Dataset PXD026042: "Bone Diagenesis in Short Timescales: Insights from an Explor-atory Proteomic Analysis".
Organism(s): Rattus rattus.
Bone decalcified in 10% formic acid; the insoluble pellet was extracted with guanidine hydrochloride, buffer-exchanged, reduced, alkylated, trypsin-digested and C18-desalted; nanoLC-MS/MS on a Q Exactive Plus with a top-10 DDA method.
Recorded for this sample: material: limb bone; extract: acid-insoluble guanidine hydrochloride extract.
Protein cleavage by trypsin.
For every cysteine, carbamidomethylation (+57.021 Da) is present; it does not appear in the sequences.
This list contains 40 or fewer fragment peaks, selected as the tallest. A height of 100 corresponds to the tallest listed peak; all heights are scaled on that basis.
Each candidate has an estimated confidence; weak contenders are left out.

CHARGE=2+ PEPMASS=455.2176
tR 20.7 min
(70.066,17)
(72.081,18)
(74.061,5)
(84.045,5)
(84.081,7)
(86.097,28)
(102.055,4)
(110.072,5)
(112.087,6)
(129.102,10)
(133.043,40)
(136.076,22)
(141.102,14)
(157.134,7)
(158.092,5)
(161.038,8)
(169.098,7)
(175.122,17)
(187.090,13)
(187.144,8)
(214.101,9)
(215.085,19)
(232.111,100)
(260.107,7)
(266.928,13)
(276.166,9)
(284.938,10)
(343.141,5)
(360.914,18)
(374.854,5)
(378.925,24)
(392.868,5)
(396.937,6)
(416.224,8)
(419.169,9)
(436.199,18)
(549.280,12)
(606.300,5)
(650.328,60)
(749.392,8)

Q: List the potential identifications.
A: CVTLCTR (99%)

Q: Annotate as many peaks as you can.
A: imm. V (72.08), imm. T (74.06), imm. L/I (86.10), imm. R-NH3 (112.09), a1 (133.04), y1-NH3 (158.09), y1 (175.12), a2 (232.11), b2 (260.11), y2 (276.17), b3-H2O (343.14), y3-NH3 (419.17), y3 (436.20), y4 (549.28), y5 (650.33), y6 (749.39)

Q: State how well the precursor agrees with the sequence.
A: Calculated m/z: 455.2177; error: -0.2 ppm.

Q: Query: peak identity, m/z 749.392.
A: At m/z 749.392: y6, corresponding to the last 6 residues (VTLCTR), charge 1+.